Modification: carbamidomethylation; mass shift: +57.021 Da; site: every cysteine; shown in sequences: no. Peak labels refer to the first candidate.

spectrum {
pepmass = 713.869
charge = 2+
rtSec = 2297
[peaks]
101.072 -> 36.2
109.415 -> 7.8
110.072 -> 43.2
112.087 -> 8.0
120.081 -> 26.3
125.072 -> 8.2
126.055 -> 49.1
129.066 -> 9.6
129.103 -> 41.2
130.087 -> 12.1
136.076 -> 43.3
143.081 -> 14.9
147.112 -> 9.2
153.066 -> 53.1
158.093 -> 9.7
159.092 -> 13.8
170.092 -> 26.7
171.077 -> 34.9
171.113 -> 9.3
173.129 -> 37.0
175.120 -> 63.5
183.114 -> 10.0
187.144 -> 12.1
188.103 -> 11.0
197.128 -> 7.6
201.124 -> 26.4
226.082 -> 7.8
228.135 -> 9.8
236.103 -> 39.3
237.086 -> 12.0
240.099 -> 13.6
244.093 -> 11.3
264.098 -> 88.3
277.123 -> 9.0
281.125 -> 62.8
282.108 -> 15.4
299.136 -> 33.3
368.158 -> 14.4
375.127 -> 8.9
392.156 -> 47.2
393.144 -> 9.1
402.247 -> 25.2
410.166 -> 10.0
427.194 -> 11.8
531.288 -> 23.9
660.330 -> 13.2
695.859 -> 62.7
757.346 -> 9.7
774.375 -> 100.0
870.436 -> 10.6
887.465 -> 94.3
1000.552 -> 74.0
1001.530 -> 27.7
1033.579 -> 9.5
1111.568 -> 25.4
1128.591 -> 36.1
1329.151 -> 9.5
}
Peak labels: y1 +R (175.12), y3 +NL (402.25), y4 +E (531.29), y5 +E (660.33), y6 +N (774.38), y7 +L (887.47), y8 +L (1000.55), y9 +Q (1128.59), b1 +(ac)-Q (171.08), b2 +Q (299.14), b3 +Q (427.19), y1-NH3 (158.09), y6-NH3 (757.35), y7-NH3 (870.44), y9-NH3 (1111.57), b2-H2O (281.13), b2-NH3 (282.11), b3-NH3 (410.17), a1 (143.08), internal-NE-H2O (226.08), internal-LN (228.14), internal-NE (244.09), imm. Q (101.07), imm. R-NH3 (112.09)
Proposed sequence: (ac)-QQQLLNEENLR
Match confidence: fair, 75%
Alternatives: none
Observed mass: 1425.723 Da

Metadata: The specimen is from Homo sapiens. Sample conditions: strain: Flp-In T-REx HEK293; material: cell lysate; genotype: stable expression of EGFP-CALCOCO1; treatment: bait: EGFP-CALCOCO1; extract: GFP immunoprecipitate. Enzymatic digestion was performed using trypsin. Fragmentation by HCD; spectra measured on Q Exactive.